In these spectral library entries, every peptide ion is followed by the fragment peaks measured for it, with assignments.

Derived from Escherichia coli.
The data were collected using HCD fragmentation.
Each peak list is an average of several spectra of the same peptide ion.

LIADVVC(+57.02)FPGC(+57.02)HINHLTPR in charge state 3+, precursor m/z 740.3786
175.118 19 y1
183.150 14
185.128 6 int IA
199.180 100 a2
200.139 8
201.124 11
211.144 8
227.176 47 b2
229.117 11
233.165 8
249.159 12
260.107 8 int VC(+57.02)
272.171 28 y2
276.167 12
280.111 12
286.140 26 int ADV
300.156 11 int IAD
329.189 8
373.220 19 y3
385.207 8 int ADVV
399.224 10 int IADV
413.239 11 b4
462.233 14
623.360 13 y5
651.330 49 y11++
724.860 17 y12++
737.399 11 y6
804.880 14 y13++
805.384 19 y13++ 13C
810.373 22
846.405 12
850.488 9 y7
854.414 14 y14++
881.409 26
902.948 7
903.953 11 y15++
987.539 15 y8
994.492 17
996.981 14 y17++
1301.651 47 y11
How sure: 99%

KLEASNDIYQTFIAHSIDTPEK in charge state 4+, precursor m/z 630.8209
101.071 14 imm Q
104.053 8
110.072 17 imm H
115.087 10
120.081 35 imm F
129.102 46 y1-H2O
130.086 10 y1-NH3
136.076 100 imm Y
143.081 10
147.113 19 y1
159.092 8
173.128 7 int SI-CO
175.119 32
181.096 11
185.165 13
187.108 17 y3++
199.180 40
201.123 12 int SI
213.159 7
215.102 10
221.128 9 int TF-CO
227.175 27
228.134 11
233.165 23 int FI-CO
249.123 9 int TF
254.150 9
256.165 16
261.159 8 int FI
263.103 10
274.187 18
292.128 17 int YQ
299.171 8
343.160 9 int NDI
371.230 8 b3
373.208 21 y3
387.198 36
458.235 19
474.256 23 y4
500.283 27
571.321 12
587.313 16
679.850 17 y12++
722.362 10
735.368 16 y13-NH3++
743.877 8 y13++
750.376 13
758.367 81 b7
789.397 15 y7
816.435 14
816.924 11
825.413 22 y14++
832.453 9
850.420 11
871.452 24 b8
889.959 7
921.459 14
926.457 14 y8
962.933 11
997.494 21 y9
1019.467 7
1033.588 9
1038.594 19
1076.520 8
1142.604 14
How sure: 99%

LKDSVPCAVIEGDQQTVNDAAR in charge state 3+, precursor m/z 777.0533
90.095 37
92.564 15
101.071 27 imm Q
102.055 17 imm E
110.071 31
115.087 10
120.081 22
129.102 87
133.061 10
136.076 61
137.116 42
143.118 10
158.092 11 y1-NH3
173.055 8 int GD
173.074 11 int PC-CO
173.128 10 int TV-CO
175.119 52 y1
185.127 21
185.165 13 int VI-CO
201.069 27 int PC
201.123 10 int TV
212.103 8
213.160 10 int VI
215.139 16 int IE-CO
226.118 9
240.098 9
242.186 13 b2
243.133 18 int IE
244.092 12 int DQ
244.129 11 int KD
246.156 14 y2
272.106 71 int PCA
272.122 10
284.087 14
284.123 16
317.193 83 y3
341.145 8
343.179 35
357.213 14 b3
430.229 14 int KDSV
432.219 30 y4
440.214 9
458.224 15
484.259 14 int PCAVI
515.318 13 a5
525.302 11 b5-H2O
529.235 13 y5-NH3
543.312 25 b5
546.262 69 y5
613.300 9 int PCAVIE
645.330 57 y6
746.378 100 y7
796.399 9 b8-H2O
814.411 33 b8
856.425 11 y8-H2O
857.411 20 y8-NH3
874.437 39 y8
895.468 10 b9-H2O
913.479 36 b9
985.467 26 y9-NH3
1002.492 22 y9
1117.520 9 y10
1174.542 38 y11
1303.582 20 y12
How sure: 99%

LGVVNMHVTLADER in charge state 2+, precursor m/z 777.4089
110.072 11 imm H
120.081 3
124.443 4
124.454 6
124.460 14
124.471 30
124.477 14
124.483 19
124.489 25
124.498 33
124.507 21
124.518 23
124.527 14
129.102 7
136.076 44
143.118 10 a2
147.113 4
171.113 9 b2
175.119 25 y1
183.149 3
185.128 2 int LA
197.128 4
213.159 6
214.118 6 int VN
225.160 7
228.134 11
237.134 3 int HV
270.181 30 b3
284.124 5
299.171 24
301.778 33
304.130 3
304.161 100 y2
313.187 5 int VVN
341.254 8 a4
369.249 3 b4
384.196 7
384.223 4
384.259 4
412.255 10
419.188 7 y3
426.273 2
438.270 3
466.265 4 b5-NH3
483.292 3 b5
490.225 7 y4
568.320 3 b11++
603.308 5 y5
642.356 27
704.357 38 y6
723.394 6 a7
751.392 15 b7
803.424 28 y7
824.498 5
850.457 9 b8
852.494 27
886.450 7
940.483 40 y8
1015.554 4
1056.555 6
1071.524 16 y9
1185.566 25 y10
1250.651 8 b12
1284.636 5 y11
How sure: 99%